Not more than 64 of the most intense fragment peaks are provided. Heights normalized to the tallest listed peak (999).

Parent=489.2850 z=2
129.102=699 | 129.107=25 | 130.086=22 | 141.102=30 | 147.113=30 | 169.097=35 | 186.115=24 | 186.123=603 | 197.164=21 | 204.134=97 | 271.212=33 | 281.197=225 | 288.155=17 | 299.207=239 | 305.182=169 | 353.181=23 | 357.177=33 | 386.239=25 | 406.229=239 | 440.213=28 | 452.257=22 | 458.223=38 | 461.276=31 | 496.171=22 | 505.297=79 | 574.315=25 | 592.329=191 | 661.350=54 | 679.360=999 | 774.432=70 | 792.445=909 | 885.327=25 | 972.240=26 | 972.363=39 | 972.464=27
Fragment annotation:
147.113 → y(1)
204.134 → y(2)
305.182 → y(3)
406.229 → y(4)
505.297 → y(5)
592.329 → y(6)
679.360 → y(7)
792.445 → y(8)
186.123 → b(2)
299.207 → b(3)
386.239 → b(4)
774.432 → b(8)
129.102 → y(1)-H2O
130.086 → y(1)-NH3
288.155 → y(3)-NH3
574.315 → y(6)-H2O
661.350 → y(7)-H2O
452.257 → y(9)-NH3^2
169.097 → b(2)-NH3
281.197 → b(3)-H2O
271.212 → a(3)
Call: GKISSVTTGK, 99%
Modifications: none; Chemical formula: C41H76N12O15; Calculated mass: 976.5553 Da; Mass error: +0.1 ppm; Share of listed intensity explained: 92%; Backbone bonds with an ion: 8 of 9; Protein match: Protein kinase domain-containing protein (SS50377_18364, V6LC62); Protein positions: 131-140; Organism: Spironucleus salmonicida; Measured neutral mass: 976.555 Da

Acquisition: The material is from Spironucleus salmonicida. Sample details: extract: native anti-HA co-immunoprecipitation eluate. Enzymatic digestion was performed using trypsin. Note that the instrument was Orbitrap Fusion Lumos.